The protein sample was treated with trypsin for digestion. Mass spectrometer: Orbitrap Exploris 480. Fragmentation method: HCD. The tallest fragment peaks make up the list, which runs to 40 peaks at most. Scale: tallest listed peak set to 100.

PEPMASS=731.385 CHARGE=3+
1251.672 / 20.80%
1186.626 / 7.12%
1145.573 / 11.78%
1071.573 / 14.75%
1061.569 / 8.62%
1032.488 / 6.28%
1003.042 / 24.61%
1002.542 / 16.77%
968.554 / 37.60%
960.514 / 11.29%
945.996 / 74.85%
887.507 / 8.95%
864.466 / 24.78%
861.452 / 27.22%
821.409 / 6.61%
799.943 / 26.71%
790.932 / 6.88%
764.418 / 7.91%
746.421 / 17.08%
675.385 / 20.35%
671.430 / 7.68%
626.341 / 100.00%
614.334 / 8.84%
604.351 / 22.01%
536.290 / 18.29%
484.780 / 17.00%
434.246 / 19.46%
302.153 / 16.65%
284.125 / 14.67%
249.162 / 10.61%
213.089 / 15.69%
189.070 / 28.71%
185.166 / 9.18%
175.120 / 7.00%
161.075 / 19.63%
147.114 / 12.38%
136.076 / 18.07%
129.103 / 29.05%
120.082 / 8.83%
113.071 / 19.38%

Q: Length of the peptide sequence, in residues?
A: It has 20 residues.

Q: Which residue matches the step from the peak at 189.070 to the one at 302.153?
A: Observed 113.083, residue mass 113.084, matched to leucine or isoleucine (L/I).

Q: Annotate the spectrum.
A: 946.00 is y17^2+, 129.10 is y1-H2O, 189.07 is b2, 861.45 is y8, 799.94 is y15^2+, 864.47 is y16^2+, 1003.04 is y18^2+ isotope, 604.35 is y5, 675.39 is y6, 161.08 is a2, 434.25 is y3, 136.08 is imm Y, 746.42 is y7, 1002.54 is y18^2+, 302.15 is b3, 147.11 is y1, 960.51 is y9, 1061.57 is y10, 764.42 is y14^2+, 790.93 is y15-H2O^2+, 821.41 is b7, 1032.49 is b9

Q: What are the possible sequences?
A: GMIYEARPNVTVDAAGLC[+71.0371]LK
Estimated probability: 0.99

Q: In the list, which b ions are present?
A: b2, b3, b7 and b9.